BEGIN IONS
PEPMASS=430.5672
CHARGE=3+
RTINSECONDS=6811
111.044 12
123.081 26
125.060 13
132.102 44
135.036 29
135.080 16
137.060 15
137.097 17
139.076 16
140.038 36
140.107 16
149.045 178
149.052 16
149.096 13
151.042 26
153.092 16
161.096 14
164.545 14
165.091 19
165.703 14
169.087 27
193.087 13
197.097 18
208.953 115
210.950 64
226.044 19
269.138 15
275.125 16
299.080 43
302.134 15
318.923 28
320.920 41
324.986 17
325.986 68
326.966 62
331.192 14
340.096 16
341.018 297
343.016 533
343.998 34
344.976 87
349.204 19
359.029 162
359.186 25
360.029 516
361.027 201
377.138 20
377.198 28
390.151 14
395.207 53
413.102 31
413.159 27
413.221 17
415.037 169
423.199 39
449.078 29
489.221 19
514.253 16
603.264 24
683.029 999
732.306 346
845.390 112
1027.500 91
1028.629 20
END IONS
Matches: {"HHDVNELLSLL": "highly likely"}
Modified residues: none
Monoisotopic mass: 1288.6776 Da
Precursor mass error: +1.7 ppm
Explained intensity: 15%
Cleavages seen: 7 of 10
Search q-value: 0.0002
Protein match: Gamma-tubulin complex component 2 (TUBGCP2, Q9BSJ2)
Measured neutral mass: 1288.680 Da
Residues whose order the peaks leave open: L8-L10
Peak identities: 732.306 b6, 845.390 b7, 1027.500 b9-H2O, 132.102 y1, 423.199 b7++, 603.264 b5, 489.221 b4, 514.253 b9-H2O++, 275.125 b2, 302.134 b5++, 390.151 b3

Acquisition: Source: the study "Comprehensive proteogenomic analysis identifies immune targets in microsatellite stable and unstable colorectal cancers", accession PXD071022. The biological source of the sample is Homo sapiens. Conditions of this sample: material: primary tumor tissue (colon); clinical group: colorectal adenocarcinoma; extract: HLA class I peptides (W6/32 immunoprecipitation). The peptides were analyzed without enzymatic digestion. Acquisition was done on Orbitrap Ascend.